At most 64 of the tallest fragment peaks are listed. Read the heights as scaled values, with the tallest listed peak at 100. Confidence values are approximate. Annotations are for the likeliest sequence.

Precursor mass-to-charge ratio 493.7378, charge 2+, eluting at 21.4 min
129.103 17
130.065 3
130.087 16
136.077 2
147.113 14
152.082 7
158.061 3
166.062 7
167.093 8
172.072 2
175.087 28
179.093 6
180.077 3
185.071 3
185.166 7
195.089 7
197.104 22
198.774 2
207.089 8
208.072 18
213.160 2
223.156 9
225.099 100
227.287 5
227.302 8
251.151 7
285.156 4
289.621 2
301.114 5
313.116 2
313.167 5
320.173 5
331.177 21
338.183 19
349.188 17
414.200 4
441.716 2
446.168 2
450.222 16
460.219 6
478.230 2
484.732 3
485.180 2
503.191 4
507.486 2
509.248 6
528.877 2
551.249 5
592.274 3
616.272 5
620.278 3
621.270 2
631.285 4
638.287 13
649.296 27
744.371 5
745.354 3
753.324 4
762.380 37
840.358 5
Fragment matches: 129.103: y1-H2O | 130.087: y1-NH3 | 147.113: y1 | 172.072: int(GN) | 197.104: a2 | 207.089: b2-H2O | 223.156: int(HL-CO) | 225.099: b2 | 251.151: int(HL) | 285.156: int(LGN) | 301.114: int(GNE) | 320.173: b3-H2O | 331.177: y2-H2O | 338.183: b3 | 349.188: y2 | 414.200: int(LGNE) | 446.168: int(NEW[Oxidation]) | 450.222: y7^2+ | 460.219: y3-H2O | 478.230: y3 | 484.732: p-H2O^2+ | 503.191: int(GNEW[Oxidation]) | 509.248: b5 | 592.274: y4 | 620.278: b6-H2O | 621.270: b6-NH3 | 631.285: y5-H2O | 638.287: b6 | 649.296: y5 | 744.371: y6-H2O | 745.354: y6-NH3 | 762.380: y6 | 840.358: b7
Ranking:
1. SHLGNEW[Oxidation]K (very likely)
PTMs: oxidation on W7
Chemical formula: C43H63N13O14
Monoisotopic mass: 985.4617 Da
Error: -0.7 ppm
Intensity explained: 73%
Bond coverage: 7 of 7
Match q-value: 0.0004
Source protein: Small ribosomal subunit protein uS12y (RPS23B, P49201)
Organism: Arabidopsis thaliana
Neutral mass: 985.461 Da

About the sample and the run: The specimen is from Arabidopsis thaliana. Recorded for this sample: strain: Col-0; material: seedlings, 7-day-old; extract: streptavidin pull-down of biotinylated proteins, on-bead trypsin digest. Proteolysis: trypsin. Recorded with HCD fragmentation (instrument: Orbitrap Exploris 480).